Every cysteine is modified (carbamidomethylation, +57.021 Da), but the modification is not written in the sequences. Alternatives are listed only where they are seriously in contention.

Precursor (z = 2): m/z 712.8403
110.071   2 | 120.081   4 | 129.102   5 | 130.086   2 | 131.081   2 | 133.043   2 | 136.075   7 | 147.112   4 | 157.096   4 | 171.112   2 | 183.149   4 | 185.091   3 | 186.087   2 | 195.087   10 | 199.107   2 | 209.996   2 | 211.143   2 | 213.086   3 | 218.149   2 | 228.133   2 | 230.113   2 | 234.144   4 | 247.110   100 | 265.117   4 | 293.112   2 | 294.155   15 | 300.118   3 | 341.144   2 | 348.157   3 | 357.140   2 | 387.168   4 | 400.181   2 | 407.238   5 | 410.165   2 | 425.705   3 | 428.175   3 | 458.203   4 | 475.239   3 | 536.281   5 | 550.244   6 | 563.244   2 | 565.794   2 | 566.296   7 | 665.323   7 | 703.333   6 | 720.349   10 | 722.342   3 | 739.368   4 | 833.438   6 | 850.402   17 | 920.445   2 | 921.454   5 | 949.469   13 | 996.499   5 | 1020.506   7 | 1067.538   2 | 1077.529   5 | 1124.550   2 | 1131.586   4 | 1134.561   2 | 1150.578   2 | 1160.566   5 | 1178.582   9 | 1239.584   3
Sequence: GHVIEEGQVAGTPM - very strong
PTMs: none; Matched intensity: 63%; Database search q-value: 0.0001; Measured neutral mass: 1423.666 Da; Specificity: one end was not made by the enzyme; Residues whose order the peaks leave open: G1-H2, P13-M14
Assigned peaks: y2 at 247.110, y3 at 348.157, b2 at 195.087, b3 at 294.155, b4 at 407.238, b5 at 536.281, b6 at 665.323, b7 at 722.342, b8 at 850.402, b8++ at 425.705, b9 at 949.469, b9++ at 475.239, b10 at 1020.506, b11 at 1077.529, b12 at 1178.582, y4-H2O at 387.168, y5-H2O at 458.203, b12-H2O at 1160.566, a12 at 1150.578, int VA at 171.112, int GQ at 186.087, int TP at 199.107, int QV at 228.133, int AGT at 230.113, Imm-H at 110.071

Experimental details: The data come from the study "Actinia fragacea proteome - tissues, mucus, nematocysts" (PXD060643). This sample is of Actinia fragacea origin. The sample: extract: SDT buffer protein extract, trypsin digest. The proteins underwent trypsin digestion. Note that the data were acquired on Q Exactive HF with HCD fragmentation.